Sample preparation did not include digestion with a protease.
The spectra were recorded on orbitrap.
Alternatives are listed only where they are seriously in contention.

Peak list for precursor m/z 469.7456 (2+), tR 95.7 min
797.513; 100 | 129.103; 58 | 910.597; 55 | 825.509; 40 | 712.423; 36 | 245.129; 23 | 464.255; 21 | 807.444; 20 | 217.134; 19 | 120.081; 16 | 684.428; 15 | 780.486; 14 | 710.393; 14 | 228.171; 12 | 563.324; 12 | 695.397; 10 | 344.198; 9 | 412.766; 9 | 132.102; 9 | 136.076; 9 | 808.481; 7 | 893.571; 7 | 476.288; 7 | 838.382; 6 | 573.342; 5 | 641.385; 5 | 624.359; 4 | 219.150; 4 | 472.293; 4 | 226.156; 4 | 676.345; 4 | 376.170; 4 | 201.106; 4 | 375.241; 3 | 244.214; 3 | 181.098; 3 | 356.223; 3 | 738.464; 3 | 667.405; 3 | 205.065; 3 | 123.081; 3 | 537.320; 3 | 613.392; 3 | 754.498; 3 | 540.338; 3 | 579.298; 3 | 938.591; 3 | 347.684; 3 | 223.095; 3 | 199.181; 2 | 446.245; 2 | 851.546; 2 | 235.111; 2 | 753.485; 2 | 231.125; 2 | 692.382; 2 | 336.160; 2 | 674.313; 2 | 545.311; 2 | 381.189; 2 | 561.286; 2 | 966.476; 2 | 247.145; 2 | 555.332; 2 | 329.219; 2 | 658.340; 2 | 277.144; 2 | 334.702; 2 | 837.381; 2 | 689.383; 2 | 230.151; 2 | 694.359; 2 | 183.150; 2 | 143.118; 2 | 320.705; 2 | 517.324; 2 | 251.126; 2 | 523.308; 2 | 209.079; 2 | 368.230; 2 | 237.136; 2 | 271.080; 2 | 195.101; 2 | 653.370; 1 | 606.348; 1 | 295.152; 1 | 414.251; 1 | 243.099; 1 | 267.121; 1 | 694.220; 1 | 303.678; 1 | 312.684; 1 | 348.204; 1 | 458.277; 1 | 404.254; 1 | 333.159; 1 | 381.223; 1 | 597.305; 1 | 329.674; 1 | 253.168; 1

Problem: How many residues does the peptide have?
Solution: Length: 8 residues.

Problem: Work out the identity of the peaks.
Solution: y1 +L (132.102); y2 +C (235.111); y3 +T (336.160); y4 +K (464.255); y5 +V (563.324); y6 +F (710.393); y7 +P (807.444); b3 +MPF (376.170); y4-H2O (446.245); y5-H2O (545.311); y6-H2O (692.382); a2 (201.106); imm. F (120.081)

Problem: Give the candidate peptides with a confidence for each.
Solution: MPFVKTCL 0.99